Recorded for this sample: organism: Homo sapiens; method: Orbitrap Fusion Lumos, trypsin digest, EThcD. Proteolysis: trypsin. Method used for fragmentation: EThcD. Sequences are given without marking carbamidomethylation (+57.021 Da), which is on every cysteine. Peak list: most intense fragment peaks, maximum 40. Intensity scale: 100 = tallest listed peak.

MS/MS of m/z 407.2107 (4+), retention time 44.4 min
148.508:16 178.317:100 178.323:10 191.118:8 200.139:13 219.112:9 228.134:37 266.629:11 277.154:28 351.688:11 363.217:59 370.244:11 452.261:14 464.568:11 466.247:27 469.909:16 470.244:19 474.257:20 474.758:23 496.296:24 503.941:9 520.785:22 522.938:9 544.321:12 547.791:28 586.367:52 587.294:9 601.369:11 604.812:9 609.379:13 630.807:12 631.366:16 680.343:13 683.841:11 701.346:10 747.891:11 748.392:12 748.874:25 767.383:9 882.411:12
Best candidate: AFAQGGFADLHQVHK (prob. 0.99)
Modified residues: none
Precursor error: +1.6 ppm
Matched intensity: 31%
Bonds covered: 9 of 14
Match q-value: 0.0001
Residues whose order the peaks leave open: A1-F2, A3-Q4, L10-Q12
Explained peaks: 474.257 y8(2+); 547.791 y9(2+); 604.812 y11(2+); 469.909 y13(3+); 466.247 z8(2+); 464.568 z13(3+); 219.112 b2; 767.383 c8; 882.411 c9; 630.807 c12(2+); 680.343 c13(2+); 748.874 c14(2+); 191.118 a2; 470.244 y13(3+)+i; 474.758 y8(2+)+i